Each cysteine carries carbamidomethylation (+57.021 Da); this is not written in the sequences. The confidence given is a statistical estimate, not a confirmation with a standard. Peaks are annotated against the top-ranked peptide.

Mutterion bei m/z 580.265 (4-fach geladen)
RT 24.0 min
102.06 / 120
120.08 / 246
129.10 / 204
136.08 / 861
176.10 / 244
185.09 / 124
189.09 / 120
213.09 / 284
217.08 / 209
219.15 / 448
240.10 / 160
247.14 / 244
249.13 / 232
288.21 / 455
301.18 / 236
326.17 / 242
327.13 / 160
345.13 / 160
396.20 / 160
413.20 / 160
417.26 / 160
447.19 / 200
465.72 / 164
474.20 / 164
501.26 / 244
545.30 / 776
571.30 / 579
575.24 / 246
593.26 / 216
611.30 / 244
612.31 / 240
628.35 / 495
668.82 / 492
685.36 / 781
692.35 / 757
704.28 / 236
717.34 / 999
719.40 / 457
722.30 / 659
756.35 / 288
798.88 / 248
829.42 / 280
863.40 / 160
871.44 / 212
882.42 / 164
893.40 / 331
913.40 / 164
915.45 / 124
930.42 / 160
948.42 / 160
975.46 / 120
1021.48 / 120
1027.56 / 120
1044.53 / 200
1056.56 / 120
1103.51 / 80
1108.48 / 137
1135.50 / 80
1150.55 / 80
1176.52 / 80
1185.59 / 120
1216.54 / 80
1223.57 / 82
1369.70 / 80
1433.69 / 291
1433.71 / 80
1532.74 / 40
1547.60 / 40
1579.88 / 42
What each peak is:
* 756.35 = y(6)
* 893.40 = y(7) +H
* 447.19 = y(7)^2
* 1021.48 = y(8) +K
* 611.30 = y(10)^2 +LS
* 668.82 = y(11)^2 +D
* 1433.69 = y(12) +P
* 717.34 = y(12)^2
* 798.88 = y(13)^2 +Y
* 863.40 = y(14)^2 +E
* 249.13 = b(2) +FT
* 593.26 = b(5) +SEQ
* 722.30 = b(6) +E
* 129.10 = y(1)-18
* 1532.74 = y(13)-64
* 575.24 = b(5)-18
* 704.28 = b(6)-18
* 326.17 = internal PDL
* 102.06 = immonium E
* 120.08 = immonium F
* 136.08 = immonium Y
Sequences that fit:
#1 FTSEQEYPDLSKHNNYM[Oxidation]AK (prob. 0.99)
PTMs: oxidation on M17; Molecular formula: C101H148N26O35S; Backbone bonds with an ion: 9 of 18; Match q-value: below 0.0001; Neutral mass: 2317.031 Da; Order not shown by the fragments: F1-T2, S3-Q5, L10-S11, N14-K19

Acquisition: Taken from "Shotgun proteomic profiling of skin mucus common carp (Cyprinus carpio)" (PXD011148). The sample derives from Cyprinus carpio. Experimental condition: material: skin mucus; treatment: non-exposed control; group: non-exposed control. Protease: trypsin. Spectrometer: TripleTOF 5600.